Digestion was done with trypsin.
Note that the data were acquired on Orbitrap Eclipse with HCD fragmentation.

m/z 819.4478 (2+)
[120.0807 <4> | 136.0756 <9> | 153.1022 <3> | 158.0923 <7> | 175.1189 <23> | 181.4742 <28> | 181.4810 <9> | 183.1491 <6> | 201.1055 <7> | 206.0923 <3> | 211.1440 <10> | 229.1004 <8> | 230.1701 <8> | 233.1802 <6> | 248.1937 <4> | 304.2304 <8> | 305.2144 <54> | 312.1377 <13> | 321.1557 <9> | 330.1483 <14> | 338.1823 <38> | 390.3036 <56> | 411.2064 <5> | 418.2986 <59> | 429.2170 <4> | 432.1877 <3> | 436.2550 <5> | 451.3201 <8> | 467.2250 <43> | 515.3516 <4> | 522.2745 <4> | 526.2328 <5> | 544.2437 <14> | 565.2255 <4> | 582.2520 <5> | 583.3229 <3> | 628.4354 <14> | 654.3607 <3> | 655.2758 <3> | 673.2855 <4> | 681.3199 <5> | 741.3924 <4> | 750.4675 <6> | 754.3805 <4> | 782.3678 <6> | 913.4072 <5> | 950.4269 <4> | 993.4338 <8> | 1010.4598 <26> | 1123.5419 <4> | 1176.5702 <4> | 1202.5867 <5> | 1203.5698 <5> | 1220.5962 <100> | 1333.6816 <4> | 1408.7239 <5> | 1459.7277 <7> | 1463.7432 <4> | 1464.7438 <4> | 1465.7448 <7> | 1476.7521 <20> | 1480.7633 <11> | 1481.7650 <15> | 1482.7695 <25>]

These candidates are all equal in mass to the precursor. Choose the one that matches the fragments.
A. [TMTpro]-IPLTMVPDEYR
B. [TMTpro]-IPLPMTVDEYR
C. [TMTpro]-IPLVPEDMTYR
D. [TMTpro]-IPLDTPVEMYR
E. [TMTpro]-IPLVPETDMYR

The answer is B. b and y ions matched in the spectrum: 10 for A, 13 for B, 8 for C, 8 for D and 8 for E.

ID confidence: secure, 99%
Explained peaks: [(136.0756, "imm Y"), (158.0923, "y1-17"), (175.1189, "y1"), (183.1491, "int. PL-28"), (201.1055, "int. PM-28"), (211.1440, "int. PL"), (229.1004, "int. PM"), (305.2144, "cleaved tag"), (312.1377, "int. PMT-18"), (321.1557, "y2-17"), (330.1483, "int. PMT"), (338.1823, "y2"), (390.3036, "a1"), (418.2986, "b1"), (429.2170, "int. PMTV"), (467.2250, "y3"), (515.3516, "b2"), (544.2437, "int. PMTVD"), (565.2255, "y4-17"), (582.2520, "y4"), (628.4354, "b3"), (673.2855, "int. PMTVDE"), (681.3199, "y5"), (782.3678, "y6"), (913.4072, "y7"), (993.4338, "y8-17"), (1010.4598, "y8"), (1123.5419, "y9"), (1202.5867, "y10-18"), (1203.5698, "y10-17"), (1220.5962, "y10")]